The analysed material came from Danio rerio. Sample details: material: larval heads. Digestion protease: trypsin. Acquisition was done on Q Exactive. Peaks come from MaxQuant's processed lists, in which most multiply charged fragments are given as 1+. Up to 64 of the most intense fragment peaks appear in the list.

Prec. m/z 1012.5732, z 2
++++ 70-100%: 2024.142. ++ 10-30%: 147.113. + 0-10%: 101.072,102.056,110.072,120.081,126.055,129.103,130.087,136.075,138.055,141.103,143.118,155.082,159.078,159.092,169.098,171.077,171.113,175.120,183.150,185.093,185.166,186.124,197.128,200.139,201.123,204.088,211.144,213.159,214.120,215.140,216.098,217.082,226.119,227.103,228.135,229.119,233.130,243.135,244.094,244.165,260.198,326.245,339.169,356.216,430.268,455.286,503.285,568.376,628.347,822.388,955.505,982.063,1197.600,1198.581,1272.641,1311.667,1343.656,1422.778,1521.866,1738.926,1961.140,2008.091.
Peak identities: 147.113 is y1+ +K | 260.198 is y2+ +I | 503.285 is y4+ +NE | 1272.641 is y11+ | 213.159 is b2+ +VL | 326.245 is b3+ +I | 455.286 is b4+ +E | 568.376 is b5+ +I | 1422.778 is b13+ | 1521.866 is b14+ +V | 129.103 is y1-H2O+ | 130.087 is y1-NH3+ | 185.166 is a2+ | 2024.142 is prec+ | 102.056 is imm(E)
Shortlist:
* VLIEILASRSPNEVNEIK (prob. 99%)
Modifications: none | Monoisotopic mass: 2023.1314 Da | Mass error: +0.2 ppm | Bond coverage: 9 of 17 | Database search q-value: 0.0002 | Protein match: Annexin (anxa5b, Q803A1) | Residues: 107-124